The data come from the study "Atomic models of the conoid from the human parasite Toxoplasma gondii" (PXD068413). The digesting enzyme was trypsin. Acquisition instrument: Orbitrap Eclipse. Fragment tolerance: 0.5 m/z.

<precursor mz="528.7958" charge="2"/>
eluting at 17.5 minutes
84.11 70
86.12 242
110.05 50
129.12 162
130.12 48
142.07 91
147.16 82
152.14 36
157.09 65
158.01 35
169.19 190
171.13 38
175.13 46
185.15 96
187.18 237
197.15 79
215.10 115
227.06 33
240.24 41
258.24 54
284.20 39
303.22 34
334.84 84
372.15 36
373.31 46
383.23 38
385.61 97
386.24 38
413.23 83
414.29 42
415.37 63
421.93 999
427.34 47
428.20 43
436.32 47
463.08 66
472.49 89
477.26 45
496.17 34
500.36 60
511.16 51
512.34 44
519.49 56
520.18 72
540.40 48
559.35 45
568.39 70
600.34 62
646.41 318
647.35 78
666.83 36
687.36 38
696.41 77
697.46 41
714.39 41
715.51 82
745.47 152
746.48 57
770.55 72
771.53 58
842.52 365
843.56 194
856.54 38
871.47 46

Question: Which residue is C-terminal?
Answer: That is lysine (K).

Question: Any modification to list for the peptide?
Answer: None to report.

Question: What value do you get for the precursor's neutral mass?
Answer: 1055.577 Da, which is the difference m/z − 1.00728 multiplied by 2.

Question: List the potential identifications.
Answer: LTPVSHFQK
ID confidence: 0.99
Also possible: none

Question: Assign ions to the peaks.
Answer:
421.93,y7(2+)
842.52,y7
646.41,y5
187.18,a2
843.56,y7 M+1
129.12,y1-18
745.47,y6
215.10,b2
472.49,y8(2+)
147.16,y1
197.15,b2-18
647.35,y5 M+1
746.48,y6 M+1
258.24,y2-17
110.05,imm. H
559.35,y4
284.20,a3

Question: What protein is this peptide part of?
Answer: Flavodoxin domain-containing protein (TGME49_249320, A0A125YFL0), residues 420 to 428.

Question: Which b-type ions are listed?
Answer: b2.

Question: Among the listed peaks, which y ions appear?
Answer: y1, y4, y5, y6, y7 and y8.

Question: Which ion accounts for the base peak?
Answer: The signal at m/z 421.93 corresponds to y7(2+), namely the last 7 residues (PVSHFQK), charge 2+.